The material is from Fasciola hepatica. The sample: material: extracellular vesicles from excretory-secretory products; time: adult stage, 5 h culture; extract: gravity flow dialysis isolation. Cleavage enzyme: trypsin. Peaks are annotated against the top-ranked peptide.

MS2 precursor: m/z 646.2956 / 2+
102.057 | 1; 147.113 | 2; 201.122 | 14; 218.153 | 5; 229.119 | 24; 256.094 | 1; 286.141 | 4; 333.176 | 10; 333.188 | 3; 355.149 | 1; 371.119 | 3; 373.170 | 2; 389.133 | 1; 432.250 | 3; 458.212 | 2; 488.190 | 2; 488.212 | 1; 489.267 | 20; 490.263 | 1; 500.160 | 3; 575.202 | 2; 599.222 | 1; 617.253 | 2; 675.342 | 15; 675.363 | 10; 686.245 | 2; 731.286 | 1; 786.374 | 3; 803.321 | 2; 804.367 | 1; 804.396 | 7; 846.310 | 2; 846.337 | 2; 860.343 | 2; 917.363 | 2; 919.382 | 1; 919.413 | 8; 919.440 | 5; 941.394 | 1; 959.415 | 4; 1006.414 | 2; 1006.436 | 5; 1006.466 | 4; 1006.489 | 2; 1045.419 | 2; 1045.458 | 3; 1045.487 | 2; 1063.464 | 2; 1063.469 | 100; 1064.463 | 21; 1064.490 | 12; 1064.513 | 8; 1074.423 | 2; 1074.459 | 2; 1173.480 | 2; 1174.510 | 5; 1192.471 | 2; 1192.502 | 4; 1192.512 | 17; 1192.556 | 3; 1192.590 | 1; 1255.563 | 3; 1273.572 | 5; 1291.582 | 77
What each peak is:
mz,ion
147.113,y1 +K
218.153,y2 +A
333.176,y3 +D
432.250,y4 +V
489.267,y5 +G
675.342,y6 +W
804.396,y7 +E
919.413,y8 +D
1006.436,y9 +S
1063.469,y10 +G
1192.512,y11 +E
229.119,b2 +VE
286.141,b3 +G
373.170,b4 +S
488.190,b5 +D
617.253,b6 +E
803.321,b7 +W
860.343,b8 +G
959.415,b9 +V
1074.423,b10 +D
786.374,y7-H2O
1045.458,y10-H2O
1174.510,y11-H2O
599.222,b6-H2O
941.394,b9-H2O
201.122,a2
1291.582,precursor
389.133,EGSD internal
1064.463,y10 M+1
Best match: VEGSDEWGVDAK
Confidence: 0.99
Modifications: none | Elemental formula: C55H82N14O22 | Calculated mass: 1290.5728 Da | Matched intensity: 79% | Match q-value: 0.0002 | Source protein: Uncharacterized protein (D915_007343, A0A2H1C3K8) | Protein positions: 98-109 | Precursor neutral mass: 1290.577 Da